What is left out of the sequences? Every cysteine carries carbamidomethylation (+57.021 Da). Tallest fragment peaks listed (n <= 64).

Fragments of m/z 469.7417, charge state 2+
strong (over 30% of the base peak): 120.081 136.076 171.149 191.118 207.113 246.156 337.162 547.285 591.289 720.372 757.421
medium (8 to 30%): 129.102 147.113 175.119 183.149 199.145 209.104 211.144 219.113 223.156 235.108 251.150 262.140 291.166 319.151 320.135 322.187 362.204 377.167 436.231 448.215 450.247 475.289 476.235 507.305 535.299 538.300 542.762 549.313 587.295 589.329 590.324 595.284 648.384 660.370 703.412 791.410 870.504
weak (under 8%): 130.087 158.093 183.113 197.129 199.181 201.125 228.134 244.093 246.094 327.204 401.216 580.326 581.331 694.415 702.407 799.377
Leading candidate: FAMNLASGK
Estimated probability: 0.99
PTMs: none
Calculated monoisotopic mass: 937.4691 Da
Bonds covered: 7 of 8
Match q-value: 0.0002
Precursor neutral mass: 937.469 Da
What each peak is: 120.08 (immonium F) | 129.10 (y1-H2O) | 130.09 (y1-NH3) | 147.11 (y1) | 191.12 (a2) | 219.11 (b2) | 291.17 (y3) | 362.20 (y4) | 475.29 (y5) | 589.33 (y6) | 720.37 (y7) | 791.41 (y8)

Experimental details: In terms of species, the sample is from Moorella thermoacetica ATCC 39073. Conditions of this sample: strain: ATCC 39073. The peptides come from proteins digested with trypsin. The peptide ions were fragmented by HCD; the mass spectrometer was Orbitrap Fusion Lumos.